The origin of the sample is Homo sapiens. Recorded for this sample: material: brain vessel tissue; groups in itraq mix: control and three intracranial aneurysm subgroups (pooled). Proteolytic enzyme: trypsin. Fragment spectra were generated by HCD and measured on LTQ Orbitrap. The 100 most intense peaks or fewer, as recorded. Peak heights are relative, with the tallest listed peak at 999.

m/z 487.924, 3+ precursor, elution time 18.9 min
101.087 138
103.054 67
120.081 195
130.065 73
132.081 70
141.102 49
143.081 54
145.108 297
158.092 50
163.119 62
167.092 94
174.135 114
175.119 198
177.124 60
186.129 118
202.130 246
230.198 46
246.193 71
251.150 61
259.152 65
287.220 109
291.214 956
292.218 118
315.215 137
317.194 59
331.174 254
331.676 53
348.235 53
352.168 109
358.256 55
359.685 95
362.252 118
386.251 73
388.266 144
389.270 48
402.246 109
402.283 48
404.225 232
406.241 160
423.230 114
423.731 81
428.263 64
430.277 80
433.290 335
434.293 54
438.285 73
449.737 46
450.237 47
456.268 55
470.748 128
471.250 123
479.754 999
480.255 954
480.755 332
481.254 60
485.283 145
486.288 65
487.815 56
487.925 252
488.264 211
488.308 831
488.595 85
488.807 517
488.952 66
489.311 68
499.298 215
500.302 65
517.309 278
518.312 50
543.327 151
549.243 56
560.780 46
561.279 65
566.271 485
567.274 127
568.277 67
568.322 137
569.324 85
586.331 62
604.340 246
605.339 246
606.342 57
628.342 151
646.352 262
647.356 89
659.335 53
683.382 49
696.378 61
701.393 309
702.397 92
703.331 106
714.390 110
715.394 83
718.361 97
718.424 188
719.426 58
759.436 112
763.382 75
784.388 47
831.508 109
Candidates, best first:
1) [iTRAQ4plex]-ATLSELHC[Carbamidomethyl]DK[iTRAQ4plex] (0.99)
Modifications: an iTRAQ 4-plex tag on the N-terminus, carbamidomethylation on C8 and an iTRAQ 4-plex tag on K10
Elemental formula: C56[13C]6H104N16[15N]2O20S
Calculated monoisotopic mass: 1460.7537 Da
Backbone bonds with an ion: 8 of 9
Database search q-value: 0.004
Measured neutral mass: 1460.750 Da
Order not fixed by the main ion series: A1-T2
Assigned peaks:
| m/z | ion |
|---|---|
| 145.108 | tag ion |
| 291.214 | y1 |
| 292.218 | y1+i |
| 317.194 | b2 |
| 352.168 | y4²⁺ |
| 402.283 | a3 |
| 406.241 | y2 |
| 430.277 | b3 |
| 487.925 | prec³⁺ |
| 489.311 | a4 |
| 499.298 | b4-H2O |
| 500.302 | b4-H2O+i |
| 517.309 | b4 |
| 518.312 | b4+i |
| 549.243 | y3-NH3 |
| 566.271 | y3 |
| 567.274 | y3+i |
| 568.277 | y3+2i |
| 628.342 | b5-H2O |
| 646.352 | b5 |
| 647.356 | b5+i |
| 703.331 | y4 |
| 759.436 | b6 |